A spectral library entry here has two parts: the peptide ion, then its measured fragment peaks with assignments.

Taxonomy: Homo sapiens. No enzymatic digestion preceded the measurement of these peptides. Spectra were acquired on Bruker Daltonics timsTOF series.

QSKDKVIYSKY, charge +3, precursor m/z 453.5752
310.171 | 25 = y2
369.214 | 17
377.192 | 18
377.719 | 22
397.200 | 26 = y3
424.185 | 18
442.197 | 54 = b4-NH3
542.258 | 30 = y4-H2O
560.265 | 100 = y4
569.300 | 28 = b5-H2O
570.283 | 40 = b5-NH3
587.306 | 15 = b5
589.330 | 19 = b10^2
615.832 | 23 = y10^2
622.295 | 32
640.355 | 15
650.360 | 23
651.343 | 35
652.322 | 14
656.339 | 21
668.363 | 14 = b6-H2O
669.352 | 93 = b6-NH3
671.369 | 15
673.350 | 85 = y5
686.379 | 15 = b6
759.373 | 13
773.429 | 17
782.439 | 23 = b7-NH3
786.392 | 15
835.471 | 13
881.425 | 22
1015.530 | 19 = y8
1097.667 | 15
1178.638 | 33
1340.681 | 30
1342.703 | 14
1350.246 | 23
1357.756 | 25
1657.854 | 39
1714.923 | 65
P(correct): 99%

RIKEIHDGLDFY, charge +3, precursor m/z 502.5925
329.146 | 1 = y2
398.278 | 1 = b3
499.331 | 1 = a4
508.798 | 1
509.295 | 2
527.324 | 5 = b4
538.221 | 3
580.312 | 2 = b10-H2O^2
612.415 | 3 = a5
639.839 | 1
640.391 | 6 = b5
651.307 | 2
749.470 | 5 = a6
777.469 | 10 = b6
812.464 | 1
845.419 | 1
874.504 | 2 = b7-H2O
892.498 | 9 = b7
921.524 | 2 = a8
931.534 | 2
949.517 | 10 = b8
1034.602 | 11 = a9
1039.552 | 1
1040.570 | 1
1044.610 | 2 = b9-H2O
1051.565 | 1
1062.607 | 13 = b9
1064.571 | 1
1131.619 | 2
1149.635 | 3 = a10
1160.605 | 6 = b10-NH3
1177.631 | 100 = b10
1178.005 | 2
1182.658 | 1
1187.637 | 1
1211.619 | 5
1278.680 | 2
1296.696 | 19 = a11
1306.682 | 4 = b11-H2O
1324.690 | 23 = b11
P(correct): 99%

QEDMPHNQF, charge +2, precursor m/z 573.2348
355.119 | 7 = b3-H2O
356.103 | 25 = b3-NH3
373.139 | 6 = b3
408.178 | 6 = y3
411.145 | 15
449.219 | 8
477.213 | 14 = int(PHNQ)
486.161 | 14 = b4-H2O
528.218 | 7 = y4-NH3
539.190 | 6
545.241 | 13 = y4
555.223 | 6
580.247 | 8
583.214 | 8 = b5-H2O
595.229 | 6
608.244 | 10
625.267 | 40 = y5-NH3
642.294 | 82 = y5
692.275 | 7
720.271 | 21 = b6-H2O
721.264 | 6 = b6-NH3
723.280 | 8
756.315 | 6 = y6-NH3
773.331 | 16 = y6
803.397 | 6
834.317 | 23 = b7-H2O
835.299 | 19 = b7-NH3
852.330 | 13 = b7
888.361 | 37 = y7
932.442 | 6
934.370 | 7
962.377 | 26 = b8-H2O
963.353 | 22 = b8-NH3
980.384 | 7 = b8
1017.406 | 13 = y8
1065.417 | 11
1093.424 | 8
1110.419 | 26
1127.449 | 100
1145.487 | 11
P(correct): 99%

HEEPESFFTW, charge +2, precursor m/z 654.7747
267.111 | 5 = b2
306.139 | 16 = y2
378.137 | 5 = b3-H2O
396.154 | 8 = b3
416.223 | 2
435.188 | 2 = y3-H2O
453.208 | 5 = y3
461.199 | 2 = int(PESF)
483.236 | 3
493.205 | 2 = b4
529.727 | 4
538.723 | 2
572.222 | 3
580.262 | 3
621.769 | 2
622.239 | 8 = b5
623.252 | 3 = b5+i
652.374 | 3
681.301 | 2
691.262 | 18 = b6-H2O
708.128 | 2
709.277 | 29 = b6
810.336 | 4
828.342 | 9 = a7
838.335 | 30 = b7-H2O
856.343 | 100 = b7
859.505 | 2
913.417 | 3 = y7
975.425 | 15 = a8
985.392 | 7 = b8-H2O
1003.409 | 94 = b8
1024.426 | 3 = y8-H2O
1060.441 | 10
1068.441 | 3
1077.453 | 3
1086.447 | 23 = b9-H2O
1104.462 | 67 = b9
1115.392 | 3
1254.514 | 4
1290.535 | 46
P(correct): 99%

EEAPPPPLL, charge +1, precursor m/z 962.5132
313.156 | 4
351.101 | 10
363.123 | 7
409.174 | 6
425.199 | 6
427.194 | 9
439.288 | 16 = y4
441.196 | 5
447.241 | 8
454.185 | 6
461.265 | 4
463.215 | 8
465.158 | 5
494.174 | 10
498.184 | 6
524.230 | 14 = b5
529.107 | 5
536.339 | 55 = y5
537.236 | 8
540.294 | 4
559.214 | 5
577.165 | 5
603.260 | 7
611.112 | 7
615.242 | 5
621.282 | 10 = b6
632.240 | 5
633.388 | 100 = y6
645.225 | 6
670.157 | 5
674.189 | 5
684.309 | 7
704.433 | 14 = y7
707.280 | 5
717.305 | 7
760.275 | 6
873.316 | 8
900.341 | 6
946.376 | 4
964.350 | 8
P(correct): 99%

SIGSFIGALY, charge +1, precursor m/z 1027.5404
303.168 | 18
327.165 | 35
360.201 | 23
379.160 | 17
426.171 | 20
442.235 | 27
445.275 | 18
446.238 | 29
456.217 | 52
459.240 | 17
473.268 | 23
474.228 | 73 = b5-H2O
502.292 | 18
507.212 | 17
527.266 | 24
531.249 | 24
532.264 | 28
536.315 | 16 = y5
542.289 | 23
544.311 | 31
573.285 | 26
586.304 | 20
587.314 | 30 = b6-H2O
588.317 | 41
605.315 | 33 = b6
610.286 | 42
627.311 | 27
646.338 | 66
658.362 | 27
662.342 | 19 = b7
687.379 | 27
698.369 | 37
705.385 | 32 = a8
715.367 | 82 = b8-H2O
717.381 | 24
733.379 | 100 = b8
785.108 | 22
828.450 | 48 = b9-H2O
846.467 | 40 = b9
1029.509 | 24
P(correct): 99%